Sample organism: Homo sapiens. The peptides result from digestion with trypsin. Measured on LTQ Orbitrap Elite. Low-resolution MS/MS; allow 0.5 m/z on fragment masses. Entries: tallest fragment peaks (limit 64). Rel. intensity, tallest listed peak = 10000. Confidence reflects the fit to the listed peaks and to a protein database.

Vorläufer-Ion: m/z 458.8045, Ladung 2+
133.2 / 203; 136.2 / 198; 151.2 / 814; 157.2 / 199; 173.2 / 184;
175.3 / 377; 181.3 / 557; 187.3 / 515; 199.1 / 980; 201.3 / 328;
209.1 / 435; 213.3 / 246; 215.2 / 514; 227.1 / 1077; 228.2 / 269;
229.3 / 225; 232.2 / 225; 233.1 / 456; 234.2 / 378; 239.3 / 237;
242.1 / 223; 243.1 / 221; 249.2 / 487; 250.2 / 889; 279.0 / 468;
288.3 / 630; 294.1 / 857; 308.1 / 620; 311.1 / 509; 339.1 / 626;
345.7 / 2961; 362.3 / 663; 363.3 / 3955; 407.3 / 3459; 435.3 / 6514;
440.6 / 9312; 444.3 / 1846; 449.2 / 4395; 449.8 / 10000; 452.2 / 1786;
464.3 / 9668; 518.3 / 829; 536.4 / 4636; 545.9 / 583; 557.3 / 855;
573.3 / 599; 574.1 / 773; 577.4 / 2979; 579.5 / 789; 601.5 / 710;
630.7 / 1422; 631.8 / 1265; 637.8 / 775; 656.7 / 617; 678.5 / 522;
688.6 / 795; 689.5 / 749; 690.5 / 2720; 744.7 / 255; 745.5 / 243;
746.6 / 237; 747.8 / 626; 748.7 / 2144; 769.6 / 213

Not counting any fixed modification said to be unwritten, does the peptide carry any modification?
Yes, the peptide bears a SILAC label on K8.

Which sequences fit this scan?
* EPLLTLVK(+4.03) (0.99)

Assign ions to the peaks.
y(1)-H2O	133.2
y(1)	151.2
a(2)	199.1
b(2)-H2O	209.1
b(2)	227.1
y(2)-H2O	232.2
y(2)	250.2
y(6)++	345.7
y(3)	363.3
b(4)-H2O	435.3
p-H2O++	449.8
y(4)	464.3
b(5)-H2O	536.4
y(5)	577.4
y(6)	690.5
y(7)-H2O	769.6

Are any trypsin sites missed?
No site was missed.

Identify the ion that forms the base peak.
The signal at m/z 449.8 corresponds to p-H2O++, namely the whole peptide after loss of water.

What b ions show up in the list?
b2.